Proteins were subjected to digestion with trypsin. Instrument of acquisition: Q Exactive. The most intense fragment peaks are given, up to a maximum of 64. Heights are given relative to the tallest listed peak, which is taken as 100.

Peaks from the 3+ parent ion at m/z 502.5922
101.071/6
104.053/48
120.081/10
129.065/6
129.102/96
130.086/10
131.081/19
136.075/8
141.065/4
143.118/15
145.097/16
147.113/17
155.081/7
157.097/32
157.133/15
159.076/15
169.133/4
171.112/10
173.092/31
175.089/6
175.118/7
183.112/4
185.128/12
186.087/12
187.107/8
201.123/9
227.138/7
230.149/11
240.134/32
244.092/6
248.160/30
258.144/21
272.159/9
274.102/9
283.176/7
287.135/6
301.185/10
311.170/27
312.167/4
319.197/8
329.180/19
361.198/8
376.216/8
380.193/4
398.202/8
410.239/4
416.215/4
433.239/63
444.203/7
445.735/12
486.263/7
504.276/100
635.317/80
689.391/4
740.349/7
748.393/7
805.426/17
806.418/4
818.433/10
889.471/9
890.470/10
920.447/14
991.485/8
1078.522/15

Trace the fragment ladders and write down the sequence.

The precursor has m/z 502.5922 and charge 3+, which gives a neutral mass of 1504.755 Da.

y-ion series, C-terminus onward, starting at 19.018 (water plus a proton):
y1 147.113: +128.095 = K
y2 248.160: +101.047 = T
y3 319.197: +71.037 = A
y4 376.216: +57.019 = G
y5 433.239: +57.023 = G
y6 504.276: +71.037 = A
y7 635.317: +131.041 = M
y8 748.393: +113.076 = L/I
y9 805.426: +57.033 = G
y10 920.447: +115.021 = D
y11 991.485: +71.038 = A
y12 1078.522: +87.037 = S
From the last y ion to the intact peptide (MH+): 427.24 = a gap (residues unknown)

b series, read from the N-terminus, starting from a proton (1.007):
b? 157.097: +156.090 = a gap consistent with R, or G + V
b? 258.144: +101.047 = T
b? 329.180: +71.036 = A

b 329.180 plus y 1078.522 differs from the neutral mass plus two protons by 99.07 = V

Combined: (156.090 Da)TAVSADGLMAGGATK. These steps give only the mass of each gap. Each L may be isoleucine.

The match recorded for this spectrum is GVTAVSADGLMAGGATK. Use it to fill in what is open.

The gap of 156.090 is GV, calculated 156.090.
Calculated mass 1504.756 Da; observed 1504.755 Da.

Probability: 99%
Fragment assignments:
101.071 internal AG-CO
104.053 imm(M)
129.065 internal AG
129.102 a2
130.086 y1-NH3
131.081 internal SA-CO
141.065 internal SA-H2O
143.118 internal AV-CO
145.097 internal TA-CO
147.113 y1
155.081 internal TA-H2O
157.097 b2
159.076 internal SA
171.112 internal AV
173.092 internal TA
183.112 internal VT-H2O
186.087 internal AGG
187.107 internal VS
201.123 internal VT
230.149 a3
240.134 b3-H2O
244.092 internal ADG
248.160 y2
258.144 b3
272.159 internal VTA
274.102 internal SAD
287.135 internal GGAT
301.185 y3-H2O
311.170 b4-H2O
319.197 y3
329.180 b4
376.216 y4
410.239 b5-H2O
416.215 y5-NH3
433.239 y5
486.263 y6-H2O
504.276 y6
635.317 y7
740.349 b9-H2O
748.393 y8
805.426 y9
920.447 y10
991.485 y11
1078.522 y12